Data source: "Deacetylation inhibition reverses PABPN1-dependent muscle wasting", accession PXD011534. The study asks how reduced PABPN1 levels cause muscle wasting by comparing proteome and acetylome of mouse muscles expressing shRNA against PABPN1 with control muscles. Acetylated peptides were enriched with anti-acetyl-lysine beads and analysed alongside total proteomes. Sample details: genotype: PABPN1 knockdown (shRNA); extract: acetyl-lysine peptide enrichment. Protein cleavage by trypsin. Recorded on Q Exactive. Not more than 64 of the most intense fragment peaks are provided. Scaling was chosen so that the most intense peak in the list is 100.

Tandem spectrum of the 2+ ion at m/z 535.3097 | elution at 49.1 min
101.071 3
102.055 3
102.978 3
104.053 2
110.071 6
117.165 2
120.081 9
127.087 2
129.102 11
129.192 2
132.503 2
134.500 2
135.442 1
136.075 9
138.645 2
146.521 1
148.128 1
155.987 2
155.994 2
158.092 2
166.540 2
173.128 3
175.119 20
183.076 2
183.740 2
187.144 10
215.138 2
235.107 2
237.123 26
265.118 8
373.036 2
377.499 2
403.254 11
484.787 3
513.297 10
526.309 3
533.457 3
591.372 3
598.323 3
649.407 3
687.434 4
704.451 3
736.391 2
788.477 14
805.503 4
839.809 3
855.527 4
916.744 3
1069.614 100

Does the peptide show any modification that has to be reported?
No, none.

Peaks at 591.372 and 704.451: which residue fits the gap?
The step is 113.079; leucine or isoleucine (L/I) has residue mass 113.084 and matches it.

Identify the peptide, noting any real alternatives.
TYTLIFRR
Assignment confidence: 99%
Also possible: nothing close

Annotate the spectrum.
120.081	imm F
136.075	imm Y
158.092	y1-NH3
175.119	y1
237.123	a2
265.118	b2
403.254	y6²⁺
484.787	y7²⁺
526.309	precursor-H2O²⁺
591.372	y4
687.434	y5-NH3
704.451	y5
788.477	y6-NH3
805.503	y6
1069.614	precursor

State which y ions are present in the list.
y1, y4, y5, y6 and y7.

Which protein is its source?
Obscurin (Obscn, A2AAJ9), residues 2686 to 2693.